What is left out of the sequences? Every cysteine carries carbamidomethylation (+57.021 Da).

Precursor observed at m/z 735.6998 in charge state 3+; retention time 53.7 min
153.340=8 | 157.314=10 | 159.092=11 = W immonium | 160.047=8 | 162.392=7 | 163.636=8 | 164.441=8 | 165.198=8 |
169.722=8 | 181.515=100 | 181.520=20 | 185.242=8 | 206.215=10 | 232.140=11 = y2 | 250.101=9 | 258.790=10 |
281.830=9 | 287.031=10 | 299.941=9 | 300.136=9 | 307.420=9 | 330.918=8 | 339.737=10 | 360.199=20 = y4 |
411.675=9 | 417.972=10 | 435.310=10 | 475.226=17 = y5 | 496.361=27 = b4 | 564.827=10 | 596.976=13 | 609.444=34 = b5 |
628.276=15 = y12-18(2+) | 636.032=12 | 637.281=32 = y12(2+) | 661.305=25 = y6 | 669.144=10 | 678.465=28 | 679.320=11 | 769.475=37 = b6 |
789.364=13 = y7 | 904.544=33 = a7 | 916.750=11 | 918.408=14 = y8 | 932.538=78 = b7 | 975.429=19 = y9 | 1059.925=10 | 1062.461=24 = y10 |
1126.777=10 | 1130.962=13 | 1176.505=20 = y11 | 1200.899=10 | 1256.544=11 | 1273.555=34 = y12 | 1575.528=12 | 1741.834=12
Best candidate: RLLLLCYPNSGEQWDGAGR, near certain
Molecular formula: C96H149N29O29S
Mass error: -1.0 ppm
Bonds covered: 13 of 18
Source protein: Hcy-binding domain-containing protein (CHLRE_10g455650v5, A0A2K3DBI0)
Position in protein: 364-382
Protein's organism: Chlamydomonas reinhardtii
Stretches of unproven order: R1-L4, G16-A17, G18-R19

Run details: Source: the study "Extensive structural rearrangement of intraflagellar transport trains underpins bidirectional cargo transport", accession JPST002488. The sample was sourced from Chlamydomonas reinhardtii. Conditions of this sample: strain: CC-4422 (dhc1b-3, mt+); genotype: dhc1b-3 temperature-sensitive dynein-2 heavy chain mutant; material: cilia; treatment: 34 °C for 10 hours, in situ DSSO cross-linking; medium: Tris-acetate-phosphate (TAP); extract: DSSO cross-linked peptides, size exclusion chromatography fraction; fraction: SEC C4. Proteins were subjected to digestion with trypsin. Spectra from Orbitrap Eclipse.